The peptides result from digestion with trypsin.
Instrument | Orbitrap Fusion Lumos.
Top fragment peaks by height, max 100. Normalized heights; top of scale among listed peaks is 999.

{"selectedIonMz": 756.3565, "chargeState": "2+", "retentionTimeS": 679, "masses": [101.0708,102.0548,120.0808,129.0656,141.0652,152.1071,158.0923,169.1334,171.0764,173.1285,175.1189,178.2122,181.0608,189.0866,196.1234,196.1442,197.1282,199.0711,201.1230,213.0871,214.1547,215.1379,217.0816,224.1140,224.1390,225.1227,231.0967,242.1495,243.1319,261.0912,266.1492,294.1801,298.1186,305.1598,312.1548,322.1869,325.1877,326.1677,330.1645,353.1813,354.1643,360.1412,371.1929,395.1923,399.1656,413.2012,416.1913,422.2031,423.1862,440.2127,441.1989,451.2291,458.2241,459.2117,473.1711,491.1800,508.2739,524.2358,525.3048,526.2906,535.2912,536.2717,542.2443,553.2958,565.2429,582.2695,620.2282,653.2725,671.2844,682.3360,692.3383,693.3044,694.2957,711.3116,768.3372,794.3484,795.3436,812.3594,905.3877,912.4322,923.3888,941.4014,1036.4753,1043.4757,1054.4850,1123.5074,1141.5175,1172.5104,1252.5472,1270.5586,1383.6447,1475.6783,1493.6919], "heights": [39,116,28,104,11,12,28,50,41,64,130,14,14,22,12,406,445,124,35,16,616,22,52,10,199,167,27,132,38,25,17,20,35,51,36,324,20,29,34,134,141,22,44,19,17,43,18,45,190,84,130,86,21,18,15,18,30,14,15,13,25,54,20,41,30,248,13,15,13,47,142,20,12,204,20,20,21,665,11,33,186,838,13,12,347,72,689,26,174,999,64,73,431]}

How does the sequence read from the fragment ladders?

In neutral form, the 2+ precursor at m/z 756.3565 has a mass of 1510.698 Da.

y series, C-terminal residue first, counted from water plus a proton (19.018):
y1 175.1189: +156.1011 = R
y2 322.1869: +147.0680 = F
y3 451.2291: +129.0422 = E
y4 582.2695: +131.0404 = M
y5 711.3116: +129.0421 = E
y6 812.3594: +101.0478 = T
y7 941.4014: +129.0420 = E
y8 1054.4850: +113.0836 = L/I
y9 1141.5175: +87.0325 = S
y10 1270.5586: +129.0411 = E
y11 1383.6447: +113.0861 = L/I
Going from the last y ion to the whole peptide (MH+): 128.06 = Q

With a proton (1.007) as the starting point, the b ladder from the N-terminus reads:
b2 242.1495: +241.1422 = a gap, perhaps L/I + Q
b3 371.1929: +129.0434 = E
b4 458.2241: +87.0312 = S

This spectrum was matched to QIESLETEMEFR, which has a computed mass of 1510.697 Da. The mass differences alone cannot distinguish L from I.

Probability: 99%
Peaks accounted for: 175.1189 = y1 | 322.1869 = y2 | 451.2291 = y3 | 582.2695 = y4 | 711.3116 = y5 | 812.3594 = y6 | 941.4014 = y7 | 1054.4850 = y8 | 1141.5175 = y9 | 1270.5586 = y10 | 1383.6447 = y11 | 242.1495 = b2 | 371.1929 = b3 | 458.2241 = b4 | 158.0923 = y1-NH3 | 305.1598 = y2-NH3 | 565.2429 = y4-NH3 | 693.3044 = y5-H2O | 794.3484 = y6-H2O | 923.3888 = y7-H2O | 1036.4753 = y8-H2O | 1123.5074 = y9-H2O | 1252.5472 = y10-H2O | 224.1390 = b2-H2O | 225.1227 = b2-NH3 | 353.1813 = b3-H2O | 354.1643 = b3-NH3 | 440.2127 = b4-H2O | 441.1989 = b4-NH3 | 553.2958 = b5-H2O | 682.3360 = b6-H2O | 912.4322 = b8-H2O | 1043.4757 = b9-H2O | 1172.5104 = b10-H2O | 101.0708 = a1 | 214.1547 = a2 | 173.1285 = internal SL-CO | 189.0866 = internal ES-CO | 199.0711 = internal ES-H2O | 201.1230 = internal SL | 213.0871 = internal ET-H2O | 215.1379 = internal IE-CO | 217.0816 = internal ES | 231.0967 = internal ET | 243.1319 = internal IE | 261.0912 = internal EM | 312.1548 = internal IES-H2O | 330.1645 = internal IES | 360.1412 = internal ETE | 491.1800 = internal ETEM | 102.0548 = imm. E | 120.0808 = imm. F